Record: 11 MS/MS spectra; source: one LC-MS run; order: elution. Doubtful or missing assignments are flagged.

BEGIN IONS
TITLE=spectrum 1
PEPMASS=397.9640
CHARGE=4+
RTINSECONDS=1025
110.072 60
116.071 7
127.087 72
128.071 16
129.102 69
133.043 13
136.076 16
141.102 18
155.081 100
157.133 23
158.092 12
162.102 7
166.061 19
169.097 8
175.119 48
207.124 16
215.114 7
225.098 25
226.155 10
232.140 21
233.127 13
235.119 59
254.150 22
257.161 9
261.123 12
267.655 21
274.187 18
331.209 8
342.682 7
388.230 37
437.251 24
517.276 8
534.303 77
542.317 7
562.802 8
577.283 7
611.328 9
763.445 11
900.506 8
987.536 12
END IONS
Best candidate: no reliable match

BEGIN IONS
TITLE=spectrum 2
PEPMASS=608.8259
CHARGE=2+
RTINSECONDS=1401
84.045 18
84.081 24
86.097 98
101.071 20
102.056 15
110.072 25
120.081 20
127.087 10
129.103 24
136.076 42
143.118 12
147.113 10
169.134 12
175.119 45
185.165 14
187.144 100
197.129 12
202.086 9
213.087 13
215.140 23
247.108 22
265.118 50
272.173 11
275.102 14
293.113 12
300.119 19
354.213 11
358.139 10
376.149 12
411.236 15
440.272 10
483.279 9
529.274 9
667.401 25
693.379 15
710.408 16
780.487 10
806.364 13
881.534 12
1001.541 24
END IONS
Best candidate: EYTINLHK[Carbamyl]R 90%
Peak identities:
* 187.144 = int(TI-CO)
* 86.097 = immonium L/I
* 265.118 = a2+
* 175.119 = y1+
* 136.076 = immonium Y
* 110.072 = immonium H
* 215.140 = int(TI)
* 84.045 = immonium E-H2O
* 710.408 = y5+
* 102.056 = a1+
* 693.379 = y5-NH3+
* 275.102 = b2-H2O+
* 376.149 = b3-H2O+
* 293.113 = b2+
* 197.129 = int(TI-H2O)
* 483.279 = y3+

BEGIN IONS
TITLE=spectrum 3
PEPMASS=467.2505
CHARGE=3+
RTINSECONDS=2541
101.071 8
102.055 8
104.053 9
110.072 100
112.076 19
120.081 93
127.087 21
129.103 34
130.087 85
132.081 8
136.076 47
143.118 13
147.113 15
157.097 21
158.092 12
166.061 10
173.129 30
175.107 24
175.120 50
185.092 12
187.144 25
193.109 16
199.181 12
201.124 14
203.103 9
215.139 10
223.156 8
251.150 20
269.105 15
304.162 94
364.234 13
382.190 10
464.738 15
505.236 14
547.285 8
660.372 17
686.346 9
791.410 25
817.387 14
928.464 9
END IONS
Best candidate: unknown

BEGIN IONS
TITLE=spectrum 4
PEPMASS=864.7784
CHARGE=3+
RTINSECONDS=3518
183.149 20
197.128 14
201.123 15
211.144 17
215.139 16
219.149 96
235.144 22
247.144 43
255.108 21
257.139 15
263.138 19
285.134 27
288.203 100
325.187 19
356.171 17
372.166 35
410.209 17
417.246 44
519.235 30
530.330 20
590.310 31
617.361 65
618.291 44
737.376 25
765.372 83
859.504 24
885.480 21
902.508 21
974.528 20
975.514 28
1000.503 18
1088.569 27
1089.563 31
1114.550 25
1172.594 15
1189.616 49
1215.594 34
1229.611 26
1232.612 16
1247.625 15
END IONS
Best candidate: none found

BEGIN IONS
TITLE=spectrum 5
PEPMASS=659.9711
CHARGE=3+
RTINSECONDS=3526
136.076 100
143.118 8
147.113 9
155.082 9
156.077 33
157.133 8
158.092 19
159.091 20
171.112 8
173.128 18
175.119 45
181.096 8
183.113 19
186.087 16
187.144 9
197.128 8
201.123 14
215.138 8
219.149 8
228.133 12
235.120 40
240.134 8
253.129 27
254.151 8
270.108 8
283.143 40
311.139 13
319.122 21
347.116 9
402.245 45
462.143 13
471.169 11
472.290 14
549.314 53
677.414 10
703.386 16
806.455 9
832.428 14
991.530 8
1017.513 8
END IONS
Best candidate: no reliable match

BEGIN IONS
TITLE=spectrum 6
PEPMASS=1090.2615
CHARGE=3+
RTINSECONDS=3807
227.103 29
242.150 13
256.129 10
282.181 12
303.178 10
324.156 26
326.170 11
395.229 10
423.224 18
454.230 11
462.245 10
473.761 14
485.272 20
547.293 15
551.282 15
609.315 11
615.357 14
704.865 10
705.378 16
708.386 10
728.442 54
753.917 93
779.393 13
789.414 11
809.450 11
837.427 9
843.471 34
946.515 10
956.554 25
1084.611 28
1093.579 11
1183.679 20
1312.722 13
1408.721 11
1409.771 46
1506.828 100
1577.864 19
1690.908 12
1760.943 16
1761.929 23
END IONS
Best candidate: KLAGDPNLHFVESPALAPPEVQIDIALQQR isolated at M+2 50%; alternatively KLAGDPNLHFVESPALAPPEVQIDLALQQR isolated at M+2 50%
Peak identities under the best match:
* 1506.828 = y13+
* 753.917 = y13++
* 728.442 = y6+
* 1409.771 = y12+
* 843.471 = y7+
* 227.103 = int(PE)
* 1084.611 = y9+
* 324.156 = int(PPE)
* 956.554 = y8+
* 1183.679 = y10+
* 485.272 = b5+
* 1577.864 = y14+
* 423.224 = int(PPEV)
* 1760.943 = b17+
* 547.293 = b10++
* 551.282 = int(PPEVQ)
* 615.357 = y5+
* 473.761 = b9++
* 1312.722 = y11+
* 242.150 = int(QI)
* 282.181 = int(PAL)
* 326.170 = int(PEV)
* 1093.579 = b10+
* 454.230 = int(PEVQ)
* 1408.721 = b13+
* 609.315 = int(PNLHF)
* 809.450 = b8+
* 708.386 = int(PNLHFV)
* 946.515 = b9+
* 256.129 = int(SPA)
* 303.178 = y2+
* 704.865 = b13++
* 462.245 = int(PNLH)

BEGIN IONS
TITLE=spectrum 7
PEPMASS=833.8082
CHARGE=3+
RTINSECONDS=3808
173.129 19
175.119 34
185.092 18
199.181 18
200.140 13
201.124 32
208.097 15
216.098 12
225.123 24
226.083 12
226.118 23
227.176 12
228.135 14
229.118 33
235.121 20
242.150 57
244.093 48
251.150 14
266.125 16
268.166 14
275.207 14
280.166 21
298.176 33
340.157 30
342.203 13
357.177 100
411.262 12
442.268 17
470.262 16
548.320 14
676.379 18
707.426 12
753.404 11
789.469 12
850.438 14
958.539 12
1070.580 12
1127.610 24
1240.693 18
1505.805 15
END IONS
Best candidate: LQDILPSIIHQLGPDNLENLKK isolated at M+1 90%
Peak identities:
* 357.177 = b3+
* 242.150 = b2+
* 298.176 = int(LPS)
* 340.157 = b3-NH3+
* 1127.610 = y10+
* 225.123 = b2-NH3+
* 280.166 = int(LPS-H2O)
* 676.379 = int(PSIIHQ)
* 1240.693 = y11+
* 442.268 = a4+
* 470.262 = b4+
* 1505.805 = y13+
* 548.320 = int(PSIIH)
* 268.166 = int(LGP)
* 275.207 = y2+
* 342.203 = int(DIL)
* 411.262 = int(ILPS)
* 958.539 = y17++
* 1070.580 = y9+
* 753.404 = y13++

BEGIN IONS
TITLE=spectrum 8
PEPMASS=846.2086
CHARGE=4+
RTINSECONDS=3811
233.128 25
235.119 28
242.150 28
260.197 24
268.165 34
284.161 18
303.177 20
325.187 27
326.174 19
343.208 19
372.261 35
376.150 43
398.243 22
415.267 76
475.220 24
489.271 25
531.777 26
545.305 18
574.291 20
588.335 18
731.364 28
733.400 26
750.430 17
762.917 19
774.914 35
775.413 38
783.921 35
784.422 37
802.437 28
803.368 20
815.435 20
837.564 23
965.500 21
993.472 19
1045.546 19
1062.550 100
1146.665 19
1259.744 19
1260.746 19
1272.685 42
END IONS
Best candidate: K[Carbamyl]PEGPKPGFKVEGATLETVTPIPYDVVNDLK 10%; alternatively KPEGPKPGFK[Carbamyl]VEGATLETVTPIPYDVVNDLK 10%; alternatively [Carbamyl]-KPEGPKPGFKVEGATLETVTPIPYDVVNDLK 5%; alternatively KPEGPK[Carbamyl]PGFKVEGATLETVTPIPYDVVNDLK 5%; alternatively anything else 70%
Peak identities under the best match:
* 1062.550 = y9+
* 376.150 = int(PYD)
* 1272.685 = y11+
* 775.413 = b15-NH3++
* 784.422 = y7-H2O+
* 783.921 = b15++
* 774.914 = b15-H2O++
* 802.437 = y7+
* 733.400 = b14++
* 531.777 = y9++
* 489.271 = y4+
* 260.197 = y2+
* 475.220 = int(PYDV)
* 965.500 = y8+
* 574.291 = int(PYDVV)
* 588.335 = y5+

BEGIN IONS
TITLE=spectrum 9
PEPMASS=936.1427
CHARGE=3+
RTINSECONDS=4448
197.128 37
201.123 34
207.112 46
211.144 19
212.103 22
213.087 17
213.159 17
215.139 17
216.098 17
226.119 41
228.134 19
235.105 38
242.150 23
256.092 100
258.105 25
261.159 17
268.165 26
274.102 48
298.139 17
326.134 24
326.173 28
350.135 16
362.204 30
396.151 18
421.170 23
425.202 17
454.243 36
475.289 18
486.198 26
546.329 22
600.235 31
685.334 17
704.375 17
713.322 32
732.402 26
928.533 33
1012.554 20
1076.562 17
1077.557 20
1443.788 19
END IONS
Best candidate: AYADAVPSWDNIVIAYEPVWAIGTGK 90%
Peak identities:
* 207.112 = a2+
* 235.105 = b2+
* 454.243 = int(PVWA)
* 928.533 = y9+
* 713.322 = int(PSWDNI)
* 362.204 = y4+
* 326.173 = int(EPV)
* 486.198 = int(PSWD)
* 268.165 = int(AVP)
* 732.402 = y7+
* 421.170 = b4+
* 242.150 = int(AIG)
* 546.329 = y6+
* 475.289 = y5+
* 216.098 = int(GTG)
* 350.135 = int(YAD)

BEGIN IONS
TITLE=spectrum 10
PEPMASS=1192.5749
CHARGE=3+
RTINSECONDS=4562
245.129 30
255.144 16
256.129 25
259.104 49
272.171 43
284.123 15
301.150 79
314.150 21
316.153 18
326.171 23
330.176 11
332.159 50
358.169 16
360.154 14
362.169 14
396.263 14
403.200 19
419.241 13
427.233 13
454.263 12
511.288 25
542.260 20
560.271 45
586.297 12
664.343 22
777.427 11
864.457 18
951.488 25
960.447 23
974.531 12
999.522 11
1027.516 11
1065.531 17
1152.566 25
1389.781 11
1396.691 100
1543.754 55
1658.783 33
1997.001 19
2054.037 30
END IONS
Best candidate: SNVFDPFSLDVWDPLK[Carbamidomethyl]DFPFSNSSLSASFPR 35%; alternatively anything else 65%
Peak identities:
* 1396.691 = y13+
* 301.150 = b3+
* 1543.754 = y14+
* 332.159 = int(PFS)
* 560.271 = int(PFSLD)
* 272.171 = y2+
* 1658.783 = y15+
* 2054.037 = y18+
* 245.129 = y4-NH3++
* 951.488 = y9+
* 511.288 = int(DPLK[Carbamidomethyl])
* 1152.566 = y11+
* 326.171 = int(DPL)
* 664.343 = y6+
* 314.150 = int(PFS-H2O)
* 403.200 = int(ASFP)
* 316.153 = int(SLD)
* 864.457 = y8+
* 1065.531 = y10+
* 255.144 = y2-NH3+
* 284.123 = b3-NH3+
* 396.263 = int(PLK[Carbamidomethyl])
* 362.169 = int(VFD)
* 360.154 = int(FDP)
* 419.241 = y3+
* 1027.516 = y18++
* 777.427 = y7+

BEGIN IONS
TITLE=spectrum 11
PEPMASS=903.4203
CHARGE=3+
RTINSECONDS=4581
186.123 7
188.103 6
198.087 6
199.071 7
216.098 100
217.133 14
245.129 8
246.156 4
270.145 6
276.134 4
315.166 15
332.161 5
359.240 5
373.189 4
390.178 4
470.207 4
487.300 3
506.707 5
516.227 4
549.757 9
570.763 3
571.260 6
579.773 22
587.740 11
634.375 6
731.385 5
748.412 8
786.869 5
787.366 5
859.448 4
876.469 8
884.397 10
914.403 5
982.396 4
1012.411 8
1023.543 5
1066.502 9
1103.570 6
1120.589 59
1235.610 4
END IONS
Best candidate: TNVFDPFSLDLWDPFQNFQLAR + a calcium ion in place of two protons (+37.947 Da) (site open) 90%
Peak identities:
* 216.098 = b2+
* 1120.589 = y9+
* 315.166 = b3+
* 217.133 = int(PF-CO)
* 1066.502 = y17++
* 876.469 = y7+
* 748.412 = y6+
* 245.129 = int(PF)
* 199.071 = b2-NH3+
* 198.087 = b2-H2O+
* 188.103 = a2+
* 1103.570 = y9-NH3+
* 359.240 = y3+
* 332.161 = int(PFS)
* 1023.543 = y8+
* 731.385 = y6-NH3+
* 859.448 = y7-NH3+
* 246.156 = y2+
* 276.134 = int(FQ)
* 1235.610 = y10+
* 373.189 = int(PFQ)
* 390.178 = int(FQN)
* 487.300 = y4+

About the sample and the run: The proteins underwent trypsin digestion. Fragmented using HCD.